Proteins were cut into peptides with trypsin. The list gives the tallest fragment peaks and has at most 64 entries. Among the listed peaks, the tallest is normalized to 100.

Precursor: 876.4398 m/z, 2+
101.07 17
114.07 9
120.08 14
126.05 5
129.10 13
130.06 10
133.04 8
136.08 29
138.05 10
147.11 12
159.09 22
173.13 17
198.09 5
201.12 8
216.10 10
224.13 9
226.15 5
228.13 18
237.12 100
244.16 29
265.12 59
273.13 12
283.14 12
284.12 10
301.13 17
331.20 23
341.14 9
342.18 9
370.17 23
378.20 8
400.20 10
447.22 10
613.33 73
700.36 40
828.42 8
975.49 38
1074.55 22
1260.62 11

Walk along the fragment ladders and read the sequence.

For precursor m/z 876.4398 and charge 2+: neutral mass 1750.865 Da.

y ions in order from the C-terminus, measured from water plus a proton (19.018):
y1 147.11: +128.09 = K
y2 244.16: +97.05 = P
y3 331.20: +87.04 = S
y ion 613.33: +282.13 = unidentified residues
y ion 700.36: +87.03 = S
y ion 828.42: +128.06 = Q
y ion 975.49: +147.07 = F
y ion 1074.55: +99.06 = V
y ion 1260.62: +186.07 = W
Going from the last y ion to the whole peptide (MH+): 491.25 = unidentified residues

b ladder as read from the N-terminus, with a proton (1.007) as the base:
b2 265.12: +264.11 = possibly T + Y
b3 378.20: +113.08 = L/I

Across the two ladders, b 378.20 to the complement of y 1260.62: 114.06 = N

Combined: [gap 264.11]LNWVFQS[gap 282.13]SPK. These steps give only the mass of each gap. Mass does not tell L from I, so L stands for either.

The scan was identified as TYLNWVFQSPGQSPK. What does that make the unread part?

264.11 Da is TY, whose residues add up to 264.111.
282.13 Da is PGQ, whose residues add up to 282.133.
Total: 1750.868 Da calculated, 1750.865 Da from the precursor.

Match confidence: 0.99
Identified fragments:
ion	m/z
Imm-Q	101.07
Imm-F	120.08
y1-H2O+	129.10
Imm-Y	136.08
y1+	147.11
Imm-W	159.09
int(QS-H2O)	198.09
int(QS)	216.10
y2-H2O+	226.15
int(LN)	228.13
a2+	237.12
y2+	244.16
b2+	265.12
int(NW-CO)	273.13
int(PGQ)	283.14
int(NW)	301.13
y3+	331.20
int(QSPG)	370.17
b3+	378.20
int(NWV)	400.20
y6+	613.33
y7+	700.36
y8+	828.42
y9+	975.49
y10+	1074.55
y11+	1260.62